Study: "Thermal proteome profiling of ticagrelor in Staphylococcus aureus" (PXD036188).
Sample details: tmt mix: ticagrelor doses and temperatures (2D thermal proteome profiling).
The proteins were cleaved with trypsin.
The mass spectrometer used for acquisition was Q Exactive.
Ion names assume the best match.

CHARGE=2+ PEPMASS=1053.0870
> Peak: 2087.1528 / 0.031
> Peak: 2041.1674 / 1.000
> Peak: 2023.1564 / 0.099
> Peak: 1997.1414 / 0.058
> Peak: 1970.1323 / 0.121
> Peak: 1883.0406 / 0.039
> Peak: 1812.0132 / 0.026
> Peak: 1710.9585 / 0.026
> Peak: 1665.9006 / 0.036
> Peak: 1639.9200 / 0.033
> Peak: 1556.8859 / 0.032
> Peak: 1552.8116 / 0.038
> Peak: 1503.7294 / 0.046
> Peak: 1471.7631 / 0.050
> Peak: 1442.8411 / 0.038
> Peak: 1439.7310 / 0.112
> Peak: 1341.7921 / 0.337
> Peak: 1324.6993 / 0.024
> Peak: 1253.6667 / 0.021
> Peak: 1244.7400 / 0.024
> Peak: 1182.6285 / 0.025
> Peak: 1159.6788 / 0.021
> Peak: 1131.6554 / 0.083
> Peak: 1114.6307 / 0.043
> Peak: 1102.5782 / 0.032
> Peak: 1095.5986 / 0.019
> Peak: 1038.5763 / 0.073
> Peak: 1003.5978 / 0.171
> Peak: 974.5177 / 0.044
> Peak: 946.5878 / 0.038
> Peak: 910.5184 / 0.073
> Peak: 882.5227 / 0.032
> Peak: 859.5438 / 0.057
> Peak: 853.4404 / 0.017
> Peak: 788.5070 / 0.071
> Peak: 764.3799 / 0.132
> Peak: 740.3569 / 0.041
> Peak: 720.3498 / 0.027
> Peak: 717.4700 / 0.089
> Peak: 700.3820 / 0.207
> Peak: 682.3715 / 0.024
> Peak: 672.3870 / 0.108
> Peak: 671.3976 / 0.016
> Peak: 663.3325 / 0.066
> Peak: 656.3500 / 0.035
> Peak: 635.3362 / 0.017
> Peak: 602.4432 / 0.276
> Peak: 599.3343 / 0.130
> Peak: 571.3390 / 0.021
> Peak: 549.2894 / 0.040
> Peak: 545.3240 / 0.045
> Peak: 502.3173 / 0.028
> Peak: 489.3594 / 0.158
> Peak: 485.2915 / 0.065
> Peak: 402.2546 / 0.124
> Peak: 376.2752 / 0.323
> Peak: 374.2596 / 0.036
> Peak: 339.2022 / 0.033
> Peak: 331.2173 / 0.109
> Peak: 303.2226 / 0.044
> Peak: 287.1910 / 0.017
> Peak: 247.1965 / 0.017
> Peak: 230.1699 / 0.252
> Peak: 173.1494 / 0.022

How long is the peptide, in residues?
A total of 16 residues.

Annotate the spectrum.
376.28 y1 | 489.36 y2 | 602.44 y3 | 717.47 y4 | 788.51 y5 | 859.54 y6 | 1003.60 y8 | 1131.66 y9 | 1244.74 y10 | 1341.79 y11 | 671.40 y11(2+) | 1442.84 y12 | 1556.89 y13 | 331.22 b1 | 402.25 b2 | 549.29 b3 | 663.33 b4 | 764.38 b5 | 974.52 b7 | 1102.58 b8 | 1503.73 b13 | 1114.63 y9-17 | 1639.92 y14-64 | 1710.96 y15-64 | 485.29 b3-64 | 599.33 b4-64 | 700.38 b5-64 | 910.52 b7-64 | 1038.58 b8-64 | 1095.60 b9-64 | 1182.63 b10-64 | 1253.67 b11-64 | 1324.70 b12-64 | 1439.73 b13-64 | 1552.81 b14-64 | 1665.90 b15-64 | 303.22 a1 | 374.26 a2 | 635.34 a4 | 339.20 int. PIQ | 230.17 whole tag

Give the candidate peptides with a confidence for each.
1) [TMT6plex]-TAM[Oxidation]NTPIQGSAADIIK[TMT6plex] (99%)

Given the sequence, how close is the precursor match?
Calculation gives m/z 1053.0875, hence an error of -0.4 ppm.

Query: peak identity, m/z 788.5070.
Peak m/z 788.5070 -> y5: the last 5 residues (ADIIK), charge 1+.

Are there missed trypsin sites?
Zero.

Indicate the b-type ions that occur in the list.
b1, b2, b3, b4, b5, b7, b8 and b13.